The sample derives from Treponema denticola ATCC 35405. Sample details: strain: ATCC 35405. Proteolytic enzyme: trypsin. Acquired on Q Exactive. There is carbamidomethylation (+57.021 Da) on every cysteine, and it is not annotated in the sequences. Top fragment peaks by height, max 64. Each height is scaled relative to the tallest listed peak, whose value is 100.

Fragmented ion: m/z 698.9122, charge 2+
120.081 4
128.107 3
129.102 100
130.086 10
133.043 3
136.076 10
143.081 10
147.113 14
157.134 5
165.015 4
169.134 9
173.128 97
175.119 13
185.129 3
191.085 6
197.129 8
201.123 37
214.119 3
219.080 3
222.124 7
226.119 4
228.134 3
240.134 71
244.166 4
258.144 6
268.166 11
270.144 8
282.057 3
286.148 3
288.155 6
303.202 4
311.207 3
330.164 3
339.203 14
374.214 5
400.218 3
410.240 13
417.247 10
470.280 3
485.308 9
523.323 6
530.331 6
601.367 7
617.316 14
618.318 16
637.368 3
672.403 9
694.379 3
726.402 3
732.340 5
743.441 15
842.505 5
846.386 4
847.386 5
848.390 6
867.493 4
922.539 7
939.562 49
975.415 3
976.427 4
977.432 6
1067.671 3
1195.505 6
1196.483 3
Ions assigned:
129.102	y1-H2O
173.128	a2
240.134	int(EK-H2O)
939.562	y10
201.123	b2
743.441	y8
339.203	int(PVAA)
147.113	y1
410.240	int(PVAAA)
268.166	int(PVA)
143.081	int(AA)
130.086	y1-NH3
417.247	y4
169.134	int(PV-CO)
672.403	y7
197.129	int(PV)
601.367	y6
922.539	y10-NH3
530.331	y5
258.144	int(EK)
523.323	int(PVAAAL)
842.505	y9
157.134	int(AL-CO)
303.202	y3
867.493	b9
400.218	y4-NH3
330.164	b3
214.119	int(AAA)
185.129	int(AL)
470.280	y10^2+
228.134	int(LN)
Likeliest peptide: SIEKPVAAALNGVK
Confidence in the match: very strong, 99%
Mods: none | Monoisotopic mass: 1395.8086 Da | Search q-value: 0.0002 | From protein: Oligoendopeptidase F, putative (TDE_2001, Q73L64) | Position in protein: 219-232 | Organism: Treponema denticola